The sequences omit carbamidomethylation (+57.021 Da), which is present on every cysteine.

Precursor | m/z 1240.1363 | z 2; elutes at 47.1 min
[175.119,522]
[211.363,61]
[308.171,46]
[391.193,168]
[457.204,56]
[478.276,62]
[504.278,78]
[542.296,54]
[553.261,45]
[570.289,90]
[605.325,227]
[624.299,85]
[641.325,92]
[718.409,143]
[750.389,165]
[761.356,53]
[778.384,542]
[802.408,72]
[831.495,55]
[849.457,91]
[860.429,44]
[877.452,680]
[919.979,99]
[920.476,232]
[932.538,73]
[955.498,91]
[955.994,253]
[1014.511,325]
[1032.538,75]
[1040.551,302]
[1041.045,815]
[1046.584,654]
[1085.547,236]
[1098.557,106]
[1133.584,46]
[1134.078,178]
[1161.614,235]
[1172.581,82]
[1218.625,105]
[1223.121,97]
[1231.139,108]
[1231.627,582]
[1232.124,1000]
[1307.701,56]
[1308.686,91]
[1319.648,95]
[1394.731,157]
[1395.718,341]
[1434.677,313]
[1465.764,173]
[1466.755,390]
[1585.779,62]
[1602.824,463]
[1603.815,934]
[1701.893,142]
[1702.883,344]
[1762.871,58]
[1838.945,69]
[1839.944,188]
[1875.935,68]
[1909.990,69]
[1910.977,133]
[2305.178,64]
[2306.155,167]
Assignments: 175.119: y1 +R, 391.193: y3 +TD, 504.278: y4 +I, 605.325: y5 +T, 718.409: y6 +I, 831.495: y7 +I, 932.538: y8 +T, 1046.584: y9 +N, 1307.701: y11 +FN, 1394.731: y12 +S, 1465.764: y13 +A, 1602.824: y14 +H, 1701.893: y15 +V, 1838.945: y16 +H, 919.979: y16++, 1909.990: y17 +A, 955.498: y17++, 1040.551: y19++ +GI, 1133.584: y21++ +AD, 457.204: b5, 570.289: b6 +I, 641.325: b7 +A, 778.384: b8 +H, 877.452: b9 +V, 1014.511: b10 +H, 1085.547: b11 +A, 1172.581: b12 +S, 1319.648: b13 +F, 553.261: b6-NH3, 624.299: b7-NH3, 761.356: b8-NH3, 860.429: b9-NH3, 542.296: a6, 750.389: a8, 849.457: a9, 1231.139: precursor-H2O++, 1231.627: precursor-NH3++, 308.171: internal AHV, 1232.124: precursor-NH3++ M+1, 1910.977: y17 M+1
Sequences that fit:
* NVADGIAHVHASFNNTIITITDR (prob. 99%)
Modifications: none | Monoisotopic mass: 2478.2615 Da | Error: -1.4 ppm | Bonds covered: 19 of 22 | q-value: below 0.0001 | Neutral mass: 2478.258 Da | Residues whose order the peaks leave open: N1-V2, A3-D4, T21-D22

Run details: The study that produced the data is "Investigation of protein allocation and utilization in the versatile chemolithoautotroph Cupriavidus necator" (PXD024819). The biological material was derived from Cupriavidus necator H16. Recorded for this sample: strain: H16 (DSM 428); genome: GCA_000009285.2; material: whole cells; setting: chemostat steady state; medium: minimal medium, ammonium limitation (fructose carbon source); dilution rate: 0.20 per hour. Digestion: trypsin. Note that the data were acquired on Q Exactive HF with HCD fragmentation.